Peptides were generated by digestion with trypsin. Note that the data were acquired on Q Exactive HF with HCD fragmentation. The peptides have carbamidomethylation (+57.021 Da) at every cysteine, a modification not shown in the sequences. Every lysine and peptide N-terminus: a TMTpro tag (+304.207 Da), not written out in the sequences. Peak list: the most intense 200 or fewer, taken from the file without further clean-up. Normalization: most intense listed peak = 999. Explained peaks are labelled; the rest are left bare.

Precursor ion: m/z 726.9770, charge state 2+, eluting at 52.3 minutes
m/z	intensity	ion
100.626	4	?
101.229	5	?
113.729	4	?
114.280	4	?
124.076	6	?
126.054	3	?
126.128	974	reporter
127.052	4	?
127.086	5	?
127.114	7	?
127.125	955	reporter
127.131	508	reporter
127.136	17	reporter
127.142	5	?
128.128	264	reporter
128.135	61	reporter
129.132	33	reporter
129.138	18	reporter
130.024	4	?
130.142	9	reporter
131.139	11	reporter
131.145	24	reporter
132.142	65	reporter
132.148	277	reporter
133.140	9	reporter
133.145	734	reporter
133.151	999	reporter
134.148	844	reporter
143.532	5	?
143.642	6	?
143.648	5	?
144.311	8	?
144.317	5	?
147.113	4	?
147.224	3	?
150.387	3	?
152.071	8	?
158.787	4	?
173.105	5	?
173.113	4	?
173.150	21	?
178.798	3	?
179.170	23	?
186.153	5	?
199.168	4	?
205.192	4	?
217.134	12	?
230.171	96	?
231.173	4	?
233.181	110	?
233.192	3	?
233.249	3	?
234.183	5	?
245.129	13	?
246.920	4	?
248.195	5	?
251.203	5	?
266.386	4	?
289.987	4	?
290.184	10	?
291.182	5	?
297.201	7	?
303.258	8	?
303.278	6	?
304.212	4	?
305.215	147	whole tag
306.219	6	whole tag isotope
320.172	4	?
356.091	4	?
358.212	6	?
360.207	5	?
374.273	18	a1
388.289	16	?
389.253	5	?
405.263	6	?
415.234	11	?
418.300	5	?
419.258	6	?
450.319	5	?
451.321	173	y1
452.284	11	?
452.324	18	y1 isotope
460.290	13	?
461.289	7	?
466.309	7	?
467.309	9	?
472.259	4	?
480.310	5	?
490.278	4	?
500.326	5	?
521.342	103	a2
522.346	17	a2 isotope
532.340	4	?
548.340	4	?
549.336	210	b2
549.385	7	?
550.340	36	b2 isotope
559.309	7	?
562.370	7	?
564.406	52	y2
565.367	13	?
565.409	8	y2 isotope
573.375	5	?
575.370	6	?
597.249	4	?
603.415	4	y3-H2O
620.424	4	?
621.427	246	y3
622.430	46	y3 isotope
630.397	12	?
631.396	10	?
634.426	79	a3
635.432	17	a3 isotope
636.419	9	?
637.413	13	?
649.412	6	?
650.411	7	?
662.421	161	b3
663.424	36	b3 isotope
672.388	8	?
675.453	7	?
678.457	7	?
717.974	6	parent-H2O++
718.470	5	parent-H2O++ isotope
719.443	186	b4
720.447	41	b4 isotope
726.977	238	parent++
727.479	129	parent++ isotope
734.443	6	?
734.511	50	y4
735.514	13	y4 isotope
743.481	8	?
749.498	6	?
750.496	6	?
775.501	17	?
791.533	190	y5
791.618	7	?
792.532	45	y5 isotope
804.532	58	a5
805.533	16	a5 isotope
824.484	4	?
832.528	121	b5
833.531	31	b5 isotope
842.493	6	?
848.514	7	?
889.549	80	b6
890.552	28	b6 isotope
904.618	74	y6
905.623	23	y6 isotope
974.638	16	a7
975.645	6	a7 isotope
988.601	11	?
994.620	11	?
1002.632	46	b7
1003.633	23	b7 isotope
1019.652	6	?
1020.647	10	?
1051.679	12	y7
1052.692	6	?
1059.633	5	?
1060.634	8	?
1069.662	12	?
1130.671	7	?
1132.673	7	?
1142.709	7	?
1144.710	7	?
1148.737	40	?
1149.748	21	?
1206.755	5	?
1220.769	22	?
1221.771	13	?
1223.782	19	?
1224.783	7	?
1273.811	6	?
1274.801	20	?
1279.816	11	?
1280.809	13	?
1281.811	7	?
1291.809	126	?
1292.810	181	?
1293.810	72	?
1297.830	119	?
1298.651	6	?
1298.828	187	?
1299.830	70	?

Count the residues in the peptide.
Peptide length = 8 residues.

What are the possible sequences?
{"PFLGIGLK": "99%"}